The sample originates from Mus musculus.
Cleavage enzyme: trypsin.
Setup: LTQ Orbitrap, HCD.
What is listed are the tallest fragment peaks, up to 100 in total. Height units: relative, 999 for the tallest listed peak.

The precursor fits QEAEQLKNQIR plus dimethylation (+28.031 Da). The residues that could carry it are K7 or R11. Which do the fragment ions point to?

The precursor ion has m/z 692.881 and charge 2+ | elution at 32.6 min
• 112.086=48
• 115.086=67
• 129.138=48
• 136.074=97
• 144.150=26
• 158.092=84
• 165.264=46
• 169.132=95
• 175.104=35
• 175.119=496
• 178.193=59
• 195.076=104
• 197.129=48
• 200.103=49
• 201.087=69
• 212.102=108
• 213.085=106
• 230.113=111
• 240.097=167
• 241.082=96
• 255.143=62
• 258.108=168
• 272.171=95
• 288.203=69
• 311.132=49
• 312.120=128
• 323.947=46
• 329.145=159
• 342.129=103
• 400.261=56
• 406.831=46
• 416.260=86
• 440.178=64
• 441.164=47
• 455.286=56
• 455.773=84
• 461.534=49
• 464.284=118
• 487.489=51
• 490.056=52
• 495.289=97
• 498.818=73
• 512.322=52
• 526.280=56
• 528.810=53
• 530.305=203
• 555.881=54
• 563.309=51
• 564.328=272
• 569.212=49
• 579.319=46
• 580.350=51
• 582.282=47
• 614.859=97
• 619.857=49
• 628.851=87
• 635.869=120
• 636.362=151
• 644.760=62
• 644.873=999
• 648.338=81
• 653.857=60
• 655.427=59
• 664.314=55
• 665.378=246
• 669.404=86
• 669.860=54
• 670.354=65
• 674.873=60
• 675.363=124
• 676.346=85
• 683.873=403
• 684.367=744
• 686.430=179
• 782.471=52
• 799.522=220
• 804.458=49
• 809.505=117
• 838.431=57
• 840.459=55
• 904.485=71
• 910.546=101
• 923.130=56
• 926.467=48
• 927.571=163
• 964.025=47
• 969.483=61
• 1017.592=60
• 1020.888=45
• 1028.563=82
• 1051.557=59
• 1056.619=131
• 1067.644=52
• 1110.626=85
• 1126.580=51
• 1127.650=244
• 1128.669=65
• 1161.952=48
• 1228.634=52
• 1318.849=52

Assigned site K7: QEAEQLK(+28.03)NQIR. It is K7, and not R11, that fits y1 at 175.119, y3 at 416.260 and y4 at 530.305.

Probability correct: 90%
Peak identities: 175.119 = y1 +R | 288.203 = y2 +I | 416.260 = y3 +Q | 530.305 = y4 +N | 686.430 = y5 +K(+28.03) | 799.522 = y6 +L | 400.261 = y6 2+ | 927.571 = y7 +Q | 464.284 = y7 2+ | 1056.619 = y8 +E | 528.810 = y8 2+ | 1127.650 = y9 +A | 564.328 = y9 2+ | 628.851 = y10 2+ +E | 258.108 = b2 +QE | 329.145 = b3 +A | 969.483 = b8 | 158.092 = y1-NH3 | 669.404 = y5-NH3 | 910.546 = y7-NH3 | 455.773 = y7-NH3 2+ | 1110.626 = y9-NH3 | 240.097 = b2-H2O | 241.082 = b2-NH3 | 311.132 = b3-H2O | 312.120 = b3-NH3 | 440.178 = b4-H2O | 441.164 = b4-NH3 | 569.212 = b5-NH3 | 838.431 = b7-NH3 | 230.113 = a2 | 683.873 = prec-H2O 2+ | 684.367 = prec-NH3 2+ | 201.087 = int EA | 512.322 = int QLK(+28.03)N | 112.086 = R-NH3 immonium